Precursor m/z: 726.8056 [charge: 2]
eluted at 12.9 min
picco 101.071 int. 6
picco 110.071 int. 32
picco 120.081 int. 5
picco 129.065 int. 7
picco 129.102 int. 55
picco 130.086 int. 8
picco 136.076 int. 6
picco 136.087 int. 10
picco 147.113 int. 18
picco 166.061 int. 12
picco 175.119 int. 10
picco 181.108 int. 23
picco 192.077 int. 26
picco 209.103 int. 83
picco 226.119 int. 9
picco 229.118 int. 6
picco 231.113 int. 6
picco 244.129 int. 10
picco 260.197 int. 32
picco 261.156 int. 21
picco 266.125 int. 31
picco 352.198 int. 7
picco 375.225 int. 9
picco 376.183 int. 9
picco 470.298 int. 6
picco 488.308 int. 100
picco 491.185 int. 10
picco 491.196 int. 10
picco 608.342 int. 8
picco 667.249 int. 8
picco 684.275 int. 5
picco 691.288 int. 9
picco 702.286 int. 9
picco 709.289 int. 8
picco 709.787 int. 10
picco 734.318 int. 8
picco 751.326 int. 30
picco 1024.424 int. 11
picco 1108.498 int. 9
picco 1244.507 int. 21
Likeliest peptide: AHGYGSEPYDDNK (99%)
Modifications: none | Share of listed intensity explained: 54% | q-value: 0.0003 | Observed mass: 1451.597 Da
Peak labels: y1+ 147.113; y2+ 261.156; y3+ 376.183; y6+ 751.326; y9+ 1024.424; y11+ 1244.507; y12++ 691.288; b2+ 209.103; b3+ 266.125; b7+ 702.286; y1-H2O+ 129.102; y1-NH3+ 130.086; y2-NH3+ 244.129; b7-H2O+ 684.275; a2+ 181.108; imm. H 110.071; imm. Y 136.076

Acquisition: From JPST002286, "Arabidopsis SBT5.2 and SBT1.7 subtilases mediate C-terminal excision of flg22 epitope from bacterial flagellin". Conditions of this sample: organism: Arabidopsis thaliana; strain: Columbia; material: leaf apoplastic fluid; genotype: wild type; extract: Lys-C/trypsin digest. Peptides were produced with trypsin as the protease. Instrument: Q Exactive (fragmentation by HCD).